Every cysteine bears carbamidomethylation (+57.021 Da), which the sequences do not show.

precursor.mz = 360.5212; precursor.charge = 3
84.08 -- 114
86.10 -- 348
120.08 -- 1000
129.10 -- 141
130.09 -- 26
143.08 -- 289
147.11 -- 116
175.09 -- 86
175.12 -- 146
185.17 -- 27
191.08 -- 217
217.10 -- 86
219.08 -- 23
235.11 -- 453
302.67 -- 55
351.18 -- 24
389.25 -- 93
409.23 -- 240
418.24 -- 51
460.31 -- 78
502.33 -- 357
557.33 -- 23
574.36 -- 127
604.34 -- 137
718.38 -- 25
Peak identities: 175.12 (y1), 418.24 (y3), 604.34 (y5), 302.67 (y5^2), 718.38 (y6), 409.23 (y7^2), 351.18 (y6-NH3^2), 235.11 (a2), 84.08 (immonium K-NH3), 120.08 (immonium F)
Proposed sequence: DFVNSVKDR - 0.99
Mass error: +1.0 ppm
Explained intensity: 52%
Bond coverage: 5 of 8
Taxon: Pseudomonas putida
Observed mass: 1078.542 Da

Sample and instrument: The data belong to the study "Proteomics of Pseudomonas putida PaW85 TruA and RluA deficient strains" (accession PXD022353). Sample origin: Pseudomonas putida KT2440. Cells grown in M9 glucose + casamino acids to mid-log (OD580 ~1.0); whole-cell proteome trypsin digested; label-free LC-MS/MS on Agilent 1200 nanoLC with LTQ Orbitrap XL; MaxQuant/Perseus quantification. The sample: strain: PaW85 (KT2440 isogenic); material: whole cells; genotype: rluA deletion; medium: M9 glucose + casamino acids; time: mid-log phase. The protease used was trypsin. Instrument: LTQ Orbitrap XL.